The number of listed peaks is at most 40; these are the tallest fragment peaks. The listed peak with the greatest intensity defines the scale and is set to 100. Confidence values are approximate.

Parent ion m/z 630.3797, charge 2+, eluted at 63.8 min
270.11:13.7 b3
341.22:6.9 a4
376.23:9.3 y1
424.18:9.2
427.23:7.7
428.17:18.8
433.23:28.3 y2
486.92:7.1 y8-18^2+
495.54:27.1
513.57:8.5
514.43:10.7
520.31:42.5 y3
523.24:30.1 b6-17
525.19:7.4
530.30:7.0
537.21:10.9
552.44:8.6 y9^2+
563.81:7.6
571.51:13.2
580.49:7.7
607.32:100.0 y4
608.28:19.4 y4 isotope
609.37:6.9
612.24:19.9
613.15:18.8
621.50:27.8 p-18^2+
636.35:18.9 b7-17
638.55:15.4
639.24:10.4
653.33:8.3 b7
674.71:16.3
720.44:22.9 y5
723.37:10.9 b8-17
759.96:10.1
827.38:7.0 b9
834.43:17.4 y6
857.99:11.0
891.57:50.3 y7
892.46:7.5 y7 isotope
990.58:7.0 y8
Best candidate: VGIVGNLSSGK[+229.1629]
Conf.: very high
Alternative assignments: -
Molecular formula: C52[13C]4H99N14[15N]O17 | Matched intensity: 64% | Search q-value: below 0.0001 | Organism: Homo sapiens | Order not shown by the fragments: V1-G2

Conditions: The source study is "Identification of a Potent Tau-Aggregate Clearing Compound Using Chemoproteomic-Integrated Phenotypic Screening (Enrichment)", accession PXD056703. The sample was prepared from Homo sapiens. Sample conditions: strain: SH-SY5Y; material: cell lysate; extract: streptavidin enrichment of probe-labelled proteins. Digested with trypsin. The instrument was Orbitrap Fusion Lumos, and the fragmentation method was CID. MS2 resolution: low (0.5 m/z tolerance).